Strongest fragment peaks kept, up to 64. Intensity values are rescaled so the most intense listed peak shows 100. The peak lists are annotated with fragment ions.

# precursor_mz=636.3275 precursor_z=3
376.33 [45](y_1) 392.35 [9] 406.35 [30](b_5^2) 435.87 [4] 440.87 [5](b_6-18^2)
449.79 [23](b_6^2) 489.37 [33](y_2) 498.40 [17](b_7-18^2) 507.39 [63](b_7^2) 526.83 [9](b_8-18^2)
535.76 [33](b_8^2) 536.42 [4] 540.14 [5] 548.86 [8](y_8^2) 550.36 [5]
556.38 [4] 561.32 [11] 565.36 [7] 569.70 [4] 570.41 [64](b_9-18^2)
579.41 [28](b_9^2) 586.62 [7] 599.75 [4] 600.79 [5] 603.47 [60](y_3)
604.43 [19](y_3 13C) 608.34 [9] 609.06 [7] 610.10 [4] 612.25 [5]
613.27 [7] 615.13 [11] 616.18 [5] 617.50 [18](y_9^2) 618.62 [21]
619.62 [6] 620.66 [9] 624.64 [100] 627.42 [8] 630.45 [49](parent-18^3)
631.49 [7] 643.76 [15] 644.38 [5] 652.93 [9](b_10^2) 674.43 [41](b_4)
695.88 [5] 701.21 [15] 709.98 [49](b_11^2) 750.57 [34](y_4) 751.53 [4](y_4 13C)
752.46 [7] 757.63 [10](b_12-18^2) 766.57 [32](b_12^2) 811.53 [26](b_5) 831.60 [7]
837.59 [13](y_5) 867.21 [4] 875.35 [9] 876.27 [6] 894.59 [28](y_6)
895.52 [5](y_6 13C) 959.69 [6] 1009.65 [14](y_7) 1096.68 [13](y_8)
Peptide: [TMT6plex]-QNSDHSN[Deamidated]GSFNLK[TMT6plex]
Confidence: 98%
Other candidates: none found
Mods: a TMT 6/10/11-plex tag on the N-terminus, deamidation on N7 and a TMT 6/10/11-plex tag on K13; Formula: C75[13C]8H129N21[15N]2O28; Calculated monoisotopic mass: 1905.9586 Da; Intensity explained: 69%; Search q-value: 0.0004

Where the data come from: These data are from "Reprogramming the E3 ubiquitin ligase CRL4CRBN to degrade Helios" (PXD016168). This sample is of Homo sapiens origin. Sample details: run type: fraction series; strain: Jurkat; material: cells; health: T-cell acute lymphoblastic leukemia cell line; time: 4 hours; tmt channels: vehicle (DMSO) x3, ALV1 1 µM, ALV2 1 µM; fraction: 21. Proteolysis: trypsin. These are CID spectra acquired on Orbitrap Fusion Lumos. Fragment m/z values are accurate only to about 0.5.